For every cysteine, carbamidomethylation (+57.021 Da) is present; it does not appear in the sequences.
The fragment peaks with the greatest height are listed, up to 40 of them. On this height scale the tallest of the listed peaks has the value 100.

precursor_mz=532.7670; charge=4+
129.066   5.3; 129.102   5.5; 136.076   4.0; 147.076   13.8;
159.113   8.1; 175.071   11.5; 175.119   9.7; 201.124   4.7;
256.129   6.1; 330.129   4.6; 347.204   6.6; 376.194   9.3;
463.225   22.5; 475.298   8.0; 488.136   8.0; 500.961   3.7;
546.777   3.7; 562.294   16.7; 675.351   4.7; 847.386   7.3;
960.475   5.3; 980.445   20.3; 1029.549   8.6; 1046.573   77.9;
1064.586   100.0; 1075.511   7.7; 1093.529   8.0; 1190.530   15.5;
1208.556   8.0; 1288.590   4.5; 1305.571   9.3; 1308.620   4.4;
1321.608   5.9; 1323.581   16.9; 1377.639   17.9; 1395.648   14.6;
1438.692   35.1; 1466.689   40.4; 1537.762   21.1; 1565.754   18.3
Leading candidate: KNLFRFGESTTGFN(+0.98)FSFK 0.20 / KN(+0.98)LFRFGESTTGFNFSFK 0.15
Localization is not certain.
Fragment assignments under the best match: y1-H2O (129.102), y4-NH3++ (256.129), y7 (847.386), y12-NH3 (1305.571)

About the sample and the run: Material from Homo sapiens was analysed. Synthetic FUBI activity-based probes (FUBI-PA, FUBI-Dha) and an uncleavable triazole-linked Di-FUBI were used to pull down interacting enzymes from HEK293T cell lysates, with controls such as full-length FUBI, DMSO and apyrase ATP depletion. Experimental condition: strain: HEK293T; material: cell lysate pulldown; extract: neutravidin affinity pulldown. Digested with trypsin. Instrument: Orbitrap Exploris 480. Peaks come from MaxQuant's processed lists, in which most multiply charged fragments are given as 1+.